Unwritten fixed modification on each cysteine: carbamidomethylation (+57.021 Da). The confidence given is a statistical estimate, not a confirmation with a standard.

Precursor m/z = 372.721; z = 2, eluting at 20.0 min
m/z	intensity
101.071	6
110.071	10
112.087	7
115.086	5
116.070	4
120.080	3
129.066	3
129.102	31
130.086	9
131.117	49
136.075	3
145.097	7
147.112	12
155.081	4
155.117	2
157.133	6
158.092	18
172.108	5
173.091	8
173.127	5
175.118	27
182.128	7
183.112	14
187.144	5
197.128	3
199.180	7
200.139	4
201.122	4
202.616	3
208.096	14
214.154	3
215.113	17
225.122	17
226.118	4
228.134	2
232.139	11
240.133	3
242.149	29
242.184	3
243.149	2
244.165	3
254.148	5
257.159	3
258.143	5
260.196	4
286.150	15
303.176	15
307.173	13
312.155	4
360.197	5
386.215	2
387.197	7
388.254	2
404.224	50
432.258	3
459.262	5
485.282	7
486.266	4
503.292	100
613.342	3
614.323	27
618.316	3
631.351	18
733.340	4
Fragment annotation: immonium Q at 101.071, immonium R-NH3 at 112.087, AG internal at 129.066, TA-CO internal at 145.097, TA-H2O internal at 155.081, y1-NH3 at 158.092, TA internal at 173.091, VT-CO internal at 173.127, y1 at 175.118, VT-H2O internal at 183.112, QV-CO internal at 200.139, VT internal at 201.122, y4++ at 202.616, a2 at 214.154, y2-NH3 at 215.113, b2-NH3 at 225.122, QV internal at 228.134, y2 at 232.139, b2 at 242.149, y3-NH3 at 286.150, y3 at 303.176, y6-H2O++ at 307.173, y4-H2O at 386.215, y4-NH3 at 387.197, y4 at 404.224, y5-H2O at 485.282, y5-NH3 at 486.266, y5 at 503.292, y6-H2O at 613.342, y6-NH3 at 614.323, y6 at 631.351
Call: LQVTAGR
Confidence in the match: confident, 99%
Lower-ranked matches: none in contention
Modified residues: none; Elemental formula: C31H57N11O10; Calculated mass: 743.4290 Da; Intensity explained: 66%; Precursor neutral mass: 743.427 Da; Specificity: one end was not made by the enzyme; Order not shown by the fragments: none

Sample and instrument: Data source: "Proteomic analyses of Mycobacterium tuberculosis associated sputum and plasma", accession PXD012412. The study covers Mycobacterium tuberculosis and Homo sapiens. Experimental condition: extract: FASP tryptic digest. Enzyme used for proteolysis: trypsin. MS/MS on Q Exactive, fragmentation by HCD.